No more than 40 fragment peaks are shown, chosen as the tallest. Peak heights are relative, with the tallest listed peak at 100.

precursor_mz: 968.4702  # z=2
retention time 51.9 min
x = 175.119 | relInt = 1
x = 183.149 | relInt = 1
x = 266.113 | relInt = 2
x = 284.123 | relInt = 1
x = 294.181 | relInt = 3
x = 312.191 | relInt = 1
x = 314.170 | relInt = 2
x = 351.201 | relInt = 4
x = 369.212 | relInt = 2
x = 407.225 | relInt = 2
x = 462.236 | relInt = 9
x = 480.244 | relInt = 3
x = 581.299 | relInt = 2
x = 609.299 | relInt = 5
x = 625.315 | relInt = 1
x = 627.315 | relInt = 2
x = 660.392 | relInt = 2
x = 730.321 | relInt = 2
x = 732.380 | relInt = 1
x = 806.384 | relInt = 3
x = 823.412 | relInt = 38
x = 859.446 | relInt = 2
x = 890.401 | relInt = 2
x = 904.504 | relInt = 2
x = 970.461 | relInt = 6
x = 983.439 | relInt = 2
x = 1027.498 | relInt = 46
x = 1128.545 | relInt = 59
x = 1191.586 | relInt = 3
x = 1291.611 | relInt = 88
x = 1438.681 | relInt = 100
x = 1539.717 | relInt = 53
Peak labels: 175.119 [y1 +R] | 625.315 [y4 +YC(+71.04)I] | 823.412 [y6 +PT] | 1027.498 [y8 +GF] | 1128.545 [y9 +T] | 1291.611 [y10 +Y] | 1438.681 [y11 +F] | 1539.717 [y12 +T] | 284.123 [b3 +EGP] | 806.384 [y6-NH3] | 266.113 [b3-H2O] | 480.244 [b5-H2O] | 627.315 [b6-H2O] | 294.181 [int PLT-H2O] | 312.191 [int PLT] | 369.212 [int GPLT]
Possible peptides:
  EGPLTFYTGFPTYC(+71.04)IR, 0.70
Observed mass: 1934.926 Da

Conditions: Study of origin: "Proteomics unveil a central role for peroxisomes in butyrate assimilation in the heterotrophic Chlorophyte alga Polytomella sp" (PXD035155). In terms of species, the sample is from Polytomella sp. SAG 198.80. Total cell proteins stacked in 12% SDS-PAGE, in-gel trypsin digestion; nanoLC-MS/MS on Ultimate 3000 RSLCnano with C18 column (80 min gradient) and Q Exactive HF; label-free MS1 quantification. The sample: strain: SAG 198.80; material: cells; medium: HAP medium with acetate (1 gC/L); time: exponential growth phase. Cleavage enzyme: trypsin. Mass spectrometer: Q Exactive HF.